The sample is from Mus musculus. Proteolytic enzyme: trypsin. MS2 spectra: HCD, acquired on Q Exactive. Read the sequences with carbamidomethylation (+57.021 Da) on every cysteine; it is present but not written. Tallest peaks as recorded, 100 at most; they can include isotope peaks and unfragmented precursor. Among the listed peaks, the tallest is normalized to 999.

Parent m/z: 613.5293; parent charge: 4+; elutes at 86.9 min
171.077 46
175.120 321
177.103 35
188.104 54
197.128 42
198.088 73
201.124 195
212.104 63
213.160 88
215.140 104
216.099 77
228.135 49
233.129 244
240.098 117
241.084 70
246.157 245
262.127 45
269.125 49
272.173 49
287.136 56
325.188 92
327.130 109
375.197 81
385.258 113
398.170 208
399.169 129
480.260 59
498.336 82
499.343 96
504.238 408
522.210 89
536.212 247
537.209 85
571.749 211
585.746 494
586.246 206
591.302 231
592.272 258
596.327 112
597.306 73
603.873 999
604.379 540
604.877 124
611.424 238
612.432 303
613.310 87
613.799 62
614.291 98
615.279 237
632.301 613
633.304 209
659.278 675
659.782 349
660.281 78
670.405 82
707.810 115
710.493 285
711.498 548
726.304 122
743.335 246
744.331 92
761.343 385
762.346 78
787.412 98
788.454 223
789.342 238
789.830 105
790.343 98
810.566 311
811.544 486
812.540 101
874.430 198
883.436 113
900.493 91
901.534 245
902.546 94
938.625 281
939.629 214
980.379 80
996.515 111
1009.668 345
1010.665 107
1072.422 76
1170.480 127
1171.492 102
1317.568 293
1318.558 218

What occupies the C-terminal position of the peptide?
R, that is, arginine.

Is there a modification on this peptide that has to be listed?
No, none.

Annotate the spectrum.
y1 at 175.120 | y2 at 246.157 | y3 at 375.197 | y3++ at 188.104 | y4 at 504.238 | y5 at 632.301 | y6 at 761.343 | y7 at 874.430 | b2 at 215.140 | b8++ at 536.212 | b9 at 1170.480 | b9++ at 585.746 | b10 at 1317.568 | b10++ at 659.278 | b11++ at 707.810 | b12++ at 789.342 | y5-NH3 at 615.279 | y6-H2O at 743.335 | b2-H2O at 197.128 | b9++ M+1 at 586.246 | y5 M+1 at 633.304 | b10++ M+1 at 659.782 | b10++ M+2 at 660.281 | y6 M+1 at 762.346 | b9 M+1 at 1171.492

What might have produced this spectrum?
ITDCFHCHVFPYLEQEEAR
Certainty: confident
Other contenders: none in contention

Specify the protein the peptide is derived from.
V-type proton ATPase subunit a (Tcirg1, Q91W06), residues 236 to 254.

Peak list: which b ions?
b2, b8, b9, b10, b11 and b12.

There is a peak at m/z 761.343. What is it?
m/z 761.343 is labelled y6, which refers to the last 6 residues (EQEEAR), charge 1+.

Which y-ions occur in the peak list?
y1, y2, y3, y4, y5, y6 and y7.